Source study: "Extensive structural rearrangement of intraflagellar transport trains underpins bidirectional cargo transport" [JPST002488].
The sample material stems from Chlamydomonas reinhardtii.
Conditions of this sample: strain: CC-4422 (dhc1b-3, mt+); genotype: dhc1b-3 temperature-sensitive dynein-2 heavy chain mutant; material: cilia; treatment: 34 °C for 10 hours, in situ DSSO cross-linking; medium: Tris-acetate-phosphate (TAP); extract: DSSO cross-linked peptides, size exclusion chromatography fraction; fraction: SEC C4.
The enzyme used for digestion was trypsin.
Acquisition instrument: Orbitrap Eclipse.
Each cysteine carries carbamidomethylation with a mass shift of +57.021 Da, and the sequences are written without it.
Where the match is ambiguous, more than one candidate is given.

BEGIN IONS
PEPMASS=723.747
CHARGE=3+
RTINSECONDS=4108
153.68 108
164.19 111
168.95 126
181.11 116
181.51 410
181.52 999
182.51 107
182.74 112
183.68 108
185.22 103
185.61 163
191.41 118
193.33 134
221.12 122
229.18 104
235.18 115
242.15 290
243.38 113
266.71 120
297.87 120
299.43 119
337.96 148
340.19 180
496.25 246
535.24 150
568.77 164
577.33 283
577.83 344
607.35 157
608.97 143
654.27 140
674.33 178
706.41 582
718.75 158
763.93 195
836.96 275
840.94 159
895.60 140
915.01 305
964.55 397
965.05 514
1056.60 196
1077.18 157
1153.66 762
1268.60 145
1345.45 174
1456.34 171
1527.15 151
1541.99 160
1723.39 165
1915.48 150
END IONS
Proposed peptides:
  LQVGVFSATLPPEALEITRK (90%)
Bond coverage: 5 of 19
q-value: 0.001
Protein: RNA helicase (CHLRE_06g298650v5, A0A2K3DQS2)
Location: 265-284
Organism: Chlamydomonas reinhardtii
Residues the ladder does not order: L1-Q2, G4-V5, F6-L10, P12-K20
Peaks accounted for: 1056.60 = y9; 1153.66 = y10 +P; 577.33 = y10^2; 836.96 = y15^2; 915.01 = y17^2 +GV; 964.55 = y18^2 +V; 242.15 = b2 +LQ; 577.83 = y10^2+i; 965.05 = y18^2+i